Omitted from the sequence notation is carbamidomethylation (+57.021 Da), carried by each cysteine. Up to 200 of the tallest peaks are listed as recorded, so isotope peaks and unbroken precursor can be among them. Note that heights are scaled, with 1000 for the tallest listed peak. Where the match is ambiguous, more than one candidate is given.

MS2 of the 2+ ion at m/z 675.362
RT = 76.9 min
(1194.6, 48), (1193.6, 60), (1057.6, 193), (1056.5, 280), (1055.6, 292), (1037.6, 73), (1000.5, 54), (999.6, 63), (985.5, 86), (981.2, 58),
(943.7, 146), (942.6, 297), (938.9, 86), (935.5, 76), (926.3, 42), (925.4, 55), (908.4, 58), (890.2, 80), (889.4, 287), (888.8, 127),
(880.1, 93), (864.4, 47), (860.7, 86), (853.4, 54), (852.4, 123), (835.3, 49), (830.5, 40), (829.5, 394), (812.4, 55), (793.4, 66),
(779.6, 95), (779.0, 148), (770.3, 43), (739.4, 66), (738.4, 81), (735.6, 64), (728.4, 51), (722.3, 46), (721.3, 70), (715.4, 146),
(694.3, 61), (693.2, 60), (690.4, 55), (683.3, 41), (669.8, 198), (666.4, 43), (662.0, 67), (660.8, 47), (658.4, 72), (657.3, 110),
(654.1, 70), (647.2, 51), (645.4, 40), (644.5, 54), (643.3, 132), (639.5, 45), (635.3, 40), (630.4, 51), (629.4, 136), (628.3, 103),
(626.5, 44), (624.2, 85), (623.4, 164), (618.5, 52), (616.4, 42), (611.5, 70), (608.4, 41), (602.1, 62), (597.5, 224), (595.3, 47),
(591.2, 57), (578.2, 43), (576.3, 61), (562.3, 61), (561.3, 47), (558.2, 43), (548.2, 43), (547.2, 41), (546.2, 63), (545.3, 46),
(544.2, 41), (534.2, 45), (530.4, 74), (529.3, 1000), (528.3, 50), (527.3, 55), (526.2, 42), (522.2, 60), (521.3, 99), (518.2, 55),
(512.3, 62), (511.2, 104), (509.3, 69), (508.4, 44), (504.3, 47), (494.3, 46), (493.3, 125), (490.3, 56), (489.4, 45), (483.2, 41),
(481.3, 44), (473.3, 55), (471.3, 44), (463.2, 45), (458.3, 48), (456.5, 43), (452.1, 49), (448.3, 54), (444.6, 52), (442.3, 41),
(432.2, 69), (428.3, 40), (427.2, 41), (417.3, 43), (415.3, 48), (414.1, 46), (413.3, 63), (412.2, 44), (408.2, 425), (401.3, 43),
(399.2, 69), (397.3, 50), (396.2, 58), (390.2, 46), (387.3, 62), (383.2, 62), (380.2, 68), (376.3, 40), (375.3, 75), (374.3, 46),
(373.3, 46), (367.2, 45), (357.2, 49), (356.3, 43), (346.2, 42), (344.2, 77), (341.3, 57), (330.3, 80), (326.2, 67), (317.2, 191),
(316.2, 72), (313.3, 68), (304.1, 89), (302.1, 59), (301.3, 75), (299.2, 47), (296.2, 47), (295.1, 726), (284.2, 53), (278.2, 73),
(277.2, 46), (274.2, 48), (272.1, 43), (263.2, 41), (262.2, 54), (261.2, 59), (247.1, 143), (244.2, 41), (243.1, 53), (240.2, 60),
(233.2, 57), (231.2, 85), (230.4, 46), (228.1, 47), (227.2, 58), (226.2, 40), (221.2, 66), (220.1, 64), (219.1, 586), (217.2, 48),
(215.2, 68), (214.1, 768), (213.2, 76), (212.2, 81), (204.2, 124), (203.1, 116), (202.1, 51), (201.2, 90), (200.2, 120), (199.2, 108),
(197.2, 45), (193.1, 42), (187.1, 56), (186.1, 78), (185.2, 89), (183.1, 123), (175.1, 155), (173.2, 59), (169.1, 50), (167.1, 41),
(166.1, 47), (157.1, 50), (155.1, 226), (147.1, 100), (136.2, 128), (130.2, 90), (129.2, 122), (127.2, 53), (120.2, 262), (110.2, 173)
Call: FM[Oxidation]IINSVPDLGK [almost certain, 99%]
PTMs: oxidation on M2 | Formula: C61H100N14O18S | Matched intensity: 26% | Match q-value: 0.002
Peak labels:
- 129.2: y(1)-H2O
- 147.1: y(1)
- 204.2: y(2)
- 277.2: b(2)-H2O
- 295.1: b(2)
- 317.2: y(3)
- 380.2: a(3)
- 390.2: b(3)-H2O
- 408.2: b(3)
- 432.2: y(4)
- 493.3: a(4)
- 511.2: y(5)-H2O
- 521.3: b(4)
- 529.3: y(5)
- 530.4: y(5) isotope
- 628.3: y(6)
- 635.3: b(5)
- 715.4: y(7)
- 829.5: y(8)
- 830.5: y(8) isotope
- 942.6: y(9)
- 943.7: y(9) isotope
- 1055.6: y(10)

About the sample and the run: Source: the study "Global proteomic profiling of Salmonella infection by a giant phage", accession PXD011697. Taxon: Salmonella phage SPN3US. The digesting enzyme was trypsin. Which instrument? Orbitrap Fusion Lumos. Expect fragment mass errors of up to 0.5 m/z.